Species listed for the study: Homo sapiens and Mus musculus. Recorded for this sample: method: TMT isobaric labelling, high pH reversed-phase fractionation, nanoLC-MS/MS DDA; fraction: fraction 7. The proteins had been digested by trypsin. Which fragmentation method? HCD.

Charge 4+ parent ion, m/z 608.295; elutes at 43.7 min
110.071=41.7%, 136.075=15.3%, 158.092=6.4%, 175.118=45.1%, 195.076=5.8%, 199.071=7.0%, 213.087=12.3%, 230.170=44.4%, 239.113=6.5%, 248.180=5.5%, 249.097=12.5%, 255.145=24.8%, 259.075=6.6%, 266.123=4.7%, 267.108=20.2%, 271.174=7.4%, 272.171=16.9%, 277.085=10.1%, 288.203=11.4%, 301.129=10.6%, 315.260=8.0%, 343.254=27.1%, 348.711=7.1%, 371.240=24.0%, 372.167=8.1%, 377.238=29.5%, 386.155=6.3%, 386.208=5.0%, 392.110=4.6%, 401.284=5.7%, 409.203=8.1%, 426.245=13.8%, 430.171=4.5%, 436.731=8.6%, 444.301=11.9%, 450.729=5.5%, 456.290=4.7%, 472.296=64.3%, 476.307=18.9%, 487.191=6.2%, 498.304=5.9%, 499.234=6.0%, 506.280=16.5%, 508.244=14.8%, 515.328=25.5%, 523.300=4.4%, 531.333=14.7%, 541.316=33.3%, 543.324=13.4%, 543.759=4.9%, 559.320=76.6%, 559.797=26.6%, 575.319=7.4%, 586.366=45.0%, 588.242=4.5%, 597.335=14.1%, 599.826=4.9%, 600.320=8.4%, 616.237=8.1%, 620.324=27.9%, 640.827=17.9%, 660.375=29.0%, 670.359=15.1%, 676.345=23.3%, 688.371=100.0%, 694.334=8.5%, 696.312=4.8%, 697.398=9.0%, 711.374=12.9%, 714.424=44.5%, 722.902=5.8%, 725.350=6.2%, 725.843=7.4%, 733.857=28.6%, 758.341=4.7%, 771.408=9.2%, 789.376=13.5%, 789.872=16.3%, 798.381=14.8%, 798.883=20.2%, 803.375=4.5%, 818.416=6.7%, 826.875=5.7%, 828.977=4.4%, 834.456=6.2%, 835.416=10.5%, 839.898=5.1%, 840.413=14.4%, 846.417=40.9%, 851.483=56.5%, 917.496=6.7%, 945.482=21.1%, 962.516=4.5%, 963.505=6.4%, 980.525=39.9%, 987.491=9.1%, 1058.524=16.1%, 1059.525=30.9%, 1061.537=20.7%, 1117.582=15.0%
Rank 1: (tmt)-LESEM(ox)EDAYHEHQANLLR
Estimated confidence: very high, 99%
Mods: a TMT 6/10/11-plex tag on the N-terminus and oxidation on M5; Calculated monoisotopic mass: 2429.1484 Da; Explained intensity: 60%; Bond coverage: 16 of 17; Precursor neutral mass: 2429.151 Da
Fragment annotation: 110.071 -> immonium H; 136.075 -> immonium Y; 158.092 -> y1-NH3+; 175.118 -> y1+; 230.170 -> intact tag; 239.113 -> internal-HE-CO; 249.097 -> internal-HE-H2O; 259.075 -> internal-EM(ox)-H2O; 266.123 -> internal-HQ; 267.108 -> internal-HE; 271.174 -> y2-NH3+; 277.085 -> internal-EM(ox); 288.203 -> y2+; 301.129 -> internal-YH; 315.260 -> a1+; 343.254 -> b1+; 372.167 -> internal-AYH; 392.110 -> internal-M(ox)ED; 401.284 -> y3+; 426.245 -> y7++; 430.171 -> internal-YHE; 444.301 -> a2+; 472.296 -> b2+; 487.191 -> internal-DAYH; 498.304 -> y4-NH3+; 515.328 -> y4+; 531.333 -> a3+; 541.316 -> b3-H2O+; 586.366 -> y5+; 640.827 -> y10++; 660.375 -> a4+; 670.359 -> b4-H2O+; 676.345 -> y11++; 688.371 -> b4+; 697.398 -> y6-NH3+; 714.424 -> y6+; 725.350 -> y12-NH3++; 733.857 -> y12++; 771.408 -> b5-CH4SO+; 789.376 -> y13-H2O++; 789.872 -> y13-NH3++; 798.381 -> y13++; 798.883 -> y13++ 13C; 834.456 -> y7-NH3+; 851.483 -> y7+; 962.516 -> y8-H2O+; 963.505 -> y8-NH3+; 980.525 -> y8+; 1117.582 -> y9+